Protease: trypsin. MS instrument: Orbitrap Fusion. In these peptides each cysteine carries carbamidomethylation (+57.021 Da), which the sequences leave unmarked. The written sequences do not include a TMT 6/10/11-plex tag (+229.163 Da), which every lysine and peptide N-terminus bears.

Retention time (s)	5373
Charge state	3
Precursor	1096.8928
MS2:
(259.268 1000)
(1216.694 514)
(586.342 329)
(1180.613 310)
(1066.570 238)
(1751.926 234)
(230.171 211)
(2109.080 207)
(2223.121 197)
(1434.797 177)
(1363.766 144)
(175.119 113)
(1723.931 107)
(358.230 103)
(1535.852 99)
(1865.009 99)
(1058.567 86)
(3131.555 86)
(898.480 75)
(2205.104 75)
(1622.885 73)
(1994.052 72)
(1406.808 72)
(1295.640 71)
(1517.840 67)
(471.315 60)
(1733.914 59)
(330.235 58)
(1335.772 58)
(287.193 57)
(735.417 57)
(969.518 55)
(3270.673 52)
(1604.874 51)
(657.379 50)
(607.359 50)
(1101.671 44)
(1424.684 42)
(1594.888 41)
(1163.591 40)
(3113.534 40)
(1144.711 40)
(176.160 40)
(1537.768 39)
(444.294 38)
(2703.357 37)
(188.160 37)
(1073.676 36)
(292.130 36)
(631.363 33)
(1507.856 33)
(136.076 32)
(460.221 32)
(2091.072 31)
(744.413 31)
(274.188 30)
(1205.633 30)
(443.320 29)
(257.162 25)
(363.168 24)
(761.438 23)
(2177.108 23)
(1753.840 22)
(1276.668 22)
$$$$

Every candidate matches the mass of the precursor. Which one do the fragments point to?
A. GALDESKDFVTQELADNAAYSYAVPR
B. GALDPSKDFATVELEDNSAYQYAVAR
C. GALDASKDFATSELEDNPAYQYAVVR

C (GALDASKDFATSELEDNPAYQYAVVR). A count of matched b and y ions gives 6 for A, 6 for B and 31 for C.

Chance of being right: 99%
Peak labels:
m/z 136.08: imm. Y
m/z 175.12: y1
m/z 230.17: whole tag
m/z 257.16: y2-17
m/z 274.19: y2
m/z 287.19: b1
m/z 292.13: int. YQ
m/z 330.24: a2
m/z 358.23: b2
m/z 363.17: int. AYQ
m/z 443.32: a3
m/z 444.29: y4
m/z 460.22: int. PAYQ
m/z 471.32: b3
m/z 586.34: b4
m/z 607.36: y5
m/z 631.36: int. DASK
m/z 657.38: b5
m/z 735.42: y6
m/z 744.41: b6
m/z 898.48: y7
m/z 969.52: y8
m/z 1066.57: y9
m/z 1073.68: a7
m/z 1101.67: b7
m/z 1163.59: y10-17
m/z 1180.61: y10
m/z 1216.69: b8
m/z 1295.64: y11
m/z 1335.77: a9
m/z 1363.77: b9
m/z 1406.81: a10
m/z 1424.68: y12
m/z 1434.80: b10
m/z 1507.86: a11
m/z 1517.84: b11-18
m/z 1535.85: b11
m/z 1537.77: y13
m/z 1594.89: a12
m/z 1604.87: b12-18
m/z 1622.89: b12
m/z 1723.93: a13
m/z 1733.91: b13-18
m/z 1751.93: b13
m/z 1753.84: y15
m/z 1865.01: b14
m/z 1994.05: b15
m/z 2091.07: b16-18
m/z 2109.08: b16
m/z 2205.10: b17-18
m/z 2223.12: b17
m/z 2703.36: y22